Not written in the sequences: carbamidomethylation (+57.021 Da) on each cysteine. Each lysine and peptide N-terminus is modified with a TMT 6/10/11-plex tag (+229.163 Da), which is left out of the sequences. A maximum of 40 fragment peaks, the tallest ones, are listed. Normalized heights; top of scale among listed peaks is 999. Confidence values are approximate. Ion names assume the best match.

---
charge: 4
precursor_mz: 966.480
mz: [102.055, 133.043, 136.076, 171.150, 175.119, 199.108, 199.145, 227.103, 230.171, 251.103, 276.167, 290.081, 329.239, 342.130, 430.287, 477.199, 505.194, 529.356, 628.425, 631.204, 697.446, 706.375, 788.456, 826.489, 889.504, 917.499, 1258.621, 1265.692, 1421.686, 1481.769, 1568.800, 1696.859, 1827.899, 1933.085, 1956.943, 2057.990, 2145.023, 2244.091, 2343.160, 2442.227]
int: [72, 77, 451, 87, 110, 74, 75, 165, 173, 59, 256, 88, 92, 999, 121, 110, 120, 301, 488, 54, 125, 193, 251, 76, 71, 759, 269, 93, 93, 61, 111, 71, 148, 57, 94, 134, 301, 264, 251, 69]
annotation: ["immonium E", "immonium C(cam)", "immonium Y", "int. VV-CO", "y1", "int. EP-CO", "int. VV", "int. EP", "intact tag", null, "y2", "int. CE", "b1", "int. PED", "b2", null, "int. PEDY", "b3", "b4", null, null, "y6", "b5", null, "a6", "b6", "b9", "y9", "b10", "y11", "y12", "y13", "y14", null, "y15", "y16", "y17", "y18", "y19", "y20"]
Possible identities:
#1 VTVVCEPEDYVVVSTEMQSSESKDTSLETR | confident, 99%
Modified residues: only the fixed ones | Formula: C157[13C]8H270N38[15N]2O61S2 | Theoretical neutral mass: 3861.8906 Da | Matched intensity: 94% | Bonds covered: 21 of 29 | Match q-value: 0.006 | Source protein: Bifunctional purine biosynthesis protein ATIC (ATIC, P31939) | Protein's organism: Homo sapiens | Neutral mass: 3861.891 Da | Residues the ladder does not order: P7-D9, S20-E21, S22-D24, T25-E28

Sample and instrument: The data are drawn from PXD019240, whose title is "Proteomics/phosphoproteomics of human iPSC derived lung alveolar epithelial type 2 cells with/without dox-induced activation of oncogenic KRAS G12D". The sample was sourced from Homo sapiens. Experimental condition: strain: iPSC line with NKX2-1 GFP and SFTPC tdTomato reporters; material: iPSC-derived alveolar epithelial type 2 cells; genotype: doxycycline-inducible KRAS G12D in AAVS1; extract: whole proteome; tmt mix: doxycycline vs vehicle. The proteins had been digested by trypsin. Instrument for these spectra: Q Exactive HF-X. The peak lists were processed by MaxQuant, which moves fragments of known charge to their 1+ m/z.